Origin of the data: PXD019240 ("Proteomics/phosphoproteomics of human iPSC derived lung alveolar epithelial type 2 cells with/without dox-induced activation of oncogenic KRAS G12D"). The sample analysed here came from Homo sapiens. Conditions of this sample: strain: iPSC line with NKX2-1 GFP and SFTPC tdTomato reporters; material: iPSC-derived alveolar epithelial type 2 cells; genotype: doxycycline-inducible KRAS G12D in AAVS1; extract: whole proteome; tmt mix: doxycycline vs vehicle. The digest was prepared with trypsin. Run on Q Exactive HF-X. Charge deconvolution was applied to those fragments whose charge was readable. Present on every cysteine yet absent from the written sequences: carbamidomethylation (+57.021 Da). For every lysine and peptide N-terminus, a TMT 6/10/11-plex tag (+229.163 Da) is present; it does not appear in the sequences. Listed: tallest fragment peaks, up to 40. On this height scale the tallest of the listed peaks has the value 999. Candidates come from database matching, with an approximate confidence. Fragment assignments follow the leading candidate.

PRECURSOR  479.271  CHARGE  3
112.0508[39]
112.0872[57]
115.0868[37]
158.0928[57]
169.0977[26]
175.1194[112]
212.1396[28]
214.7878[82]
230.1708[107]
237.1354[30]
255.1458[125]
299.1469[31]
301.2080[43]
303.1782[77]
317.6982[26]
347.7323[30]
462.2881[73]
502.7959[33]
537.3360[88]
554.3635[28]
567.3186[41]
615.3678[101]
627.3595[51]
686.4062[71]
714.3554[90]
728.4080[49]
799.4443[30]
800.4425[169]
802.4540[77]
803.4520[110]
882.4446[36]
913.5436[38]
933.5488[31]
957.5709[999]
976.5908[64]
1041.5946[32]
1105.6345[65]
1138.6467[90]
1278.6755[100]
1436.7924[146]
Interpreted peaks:
mz,ion
175.1194,y1
303.1782,y2
714.3554,y7
882.4446,y9
301.2080,b1
554.3635,b3
933.5488,b8
502.7959,b9++
567.3186,b10++
158.0928,y1-NH3
537.3360,b3-NH3
317.6982,b4-NH3++
112.0872,R-NH3 immonium
230.1708,intact tag
Peptide: APRPAPGGAEQR, probability 99%
Modified residues: only the fixed ones | Molecular formula: C58[13C]4H103N20[15N]O18 | Calculated mass: 1434.7894 Da | Matched intensity: 23% | Observed mass: 1434.791 Da | Residues whose order the peaks leave open: P2-R3, P4-A5, P6-G8